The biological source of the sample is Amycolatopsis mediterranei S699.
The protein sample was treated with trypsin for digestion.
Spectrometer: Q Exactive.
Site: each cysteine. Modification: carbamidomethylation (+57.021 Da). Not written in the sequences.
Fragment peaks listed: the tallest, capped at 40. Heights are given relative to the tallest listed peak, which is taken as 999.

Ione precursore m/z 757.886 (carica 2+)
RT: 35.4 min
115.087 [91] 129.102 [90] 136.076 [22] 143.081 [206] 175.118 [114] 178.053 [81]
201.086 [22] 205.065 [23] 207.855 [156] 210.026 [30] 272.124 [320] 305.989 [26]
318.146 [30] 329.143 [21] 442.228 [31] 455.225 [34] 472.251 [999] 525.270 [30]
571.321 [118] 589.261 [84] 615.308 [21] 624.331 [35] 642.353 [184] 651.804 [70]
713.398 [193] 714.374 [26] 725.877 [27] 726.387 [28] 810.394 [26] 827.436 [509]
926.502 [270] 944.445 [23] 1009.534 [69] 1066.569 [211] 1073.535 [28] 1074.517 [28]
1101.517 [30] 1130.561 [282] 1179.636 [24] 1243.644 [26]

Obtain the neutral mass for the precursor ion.
1513.757 Da, which is the difference m/z − 1.00728 multiplied by 2.

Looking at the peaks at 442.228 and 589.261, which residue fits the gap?
The observed gap, 147.033, agrees with the residue mass of methionine (M) with oxidation, 147.035.

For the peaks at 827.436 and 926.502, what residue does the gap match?
The two peaks differ by 99.066; this matches valine (V), residue mass 99.068.

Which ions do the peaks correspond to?
175.118	y1
472.251	y4
571.321	y5
642.353	y6
713.398	y7
827.436	y8
926.502	y9
1073.535	y10
1130.561	y11
1243.644	y12
143.081	b2
272.124	b3
442.228	b5
589.261	b6
944.445	b10
455.225	y4-NH3
1009.534	y10-CH4SO
624.331	b7-CH4SO
115.087	a2
201.086	int. AE
205.065	int. GM(ox)
318.146	int. LGM(ox)

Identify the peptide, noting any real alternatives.
AAELGM(ox)VNAAVPAER (0.99)

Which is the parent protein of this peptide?
Enoyl-CoA hydratase (RAM_43120, A0A9R0P6L3), residues 167 to 181.